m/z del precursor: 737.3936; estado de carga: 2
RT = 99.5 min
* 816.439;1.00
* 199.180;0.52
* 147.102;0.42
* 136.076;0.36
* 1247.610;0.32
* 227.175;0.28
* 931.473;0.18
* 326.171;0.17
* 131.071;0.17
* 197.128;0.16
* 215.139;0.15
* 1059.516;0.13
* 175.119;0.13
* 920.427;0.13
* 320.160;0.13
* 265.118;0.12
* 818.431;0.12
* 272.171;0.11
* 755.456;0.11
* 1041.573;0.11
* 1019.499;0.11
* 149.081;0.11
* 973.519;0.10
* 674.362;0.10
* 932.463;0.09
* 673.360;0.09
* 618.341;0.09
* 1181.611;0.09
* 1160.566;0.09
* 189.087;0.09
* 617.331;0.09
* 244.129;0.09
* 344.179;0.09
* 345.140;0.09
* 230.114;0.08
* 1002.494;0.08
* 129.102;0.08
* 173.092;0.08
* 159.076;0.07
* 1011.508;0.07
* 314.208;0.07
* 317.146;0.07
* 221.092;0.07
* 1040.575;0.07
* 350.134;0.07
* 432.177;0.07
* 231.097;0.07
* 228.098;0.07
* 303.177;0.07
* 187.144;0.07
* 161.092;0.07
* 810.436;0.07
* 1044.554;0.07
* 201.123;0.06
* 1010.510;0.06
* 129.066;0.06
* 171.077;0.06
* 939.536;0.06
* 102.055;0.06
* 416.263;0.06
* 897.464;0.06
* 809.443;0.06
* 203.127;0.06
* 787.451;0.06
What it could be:
1) ILSTGADPTAMLQR - 0.99
Modifications: none | Precursor error: +4.7 ppm | Species: Chlamydomonas reinhardtii | Neutral mass: 1472.773 Da | Peptide ends: one end was not made by the enzyme | Residues the ladder does not order: P8-T9, A10-M11
Interpreted peaks:
175.12: y1
303.18: y2
416.26: y3
618.34: y5
816.44: y7
931.47: y8
1002.49: y9
1059.52: y10
1160.57: y11
1247.61: y12
227.18: b2
314.21: b3
199.18: a2
230.11: int TGA
317.15: int STGA
345.14: int TGAD

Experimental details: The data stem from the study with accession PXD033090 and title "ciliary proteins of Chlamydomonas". The sample originates from Chlamydomonas reinhardtii. Sample details: strain: 21gr (CC-1690, mt+); genotype: wild type; material: cilia. Cleavage enzyme: trypsin. Fragmentation was carried out by HCD, with Q Exactive HF as the instrument.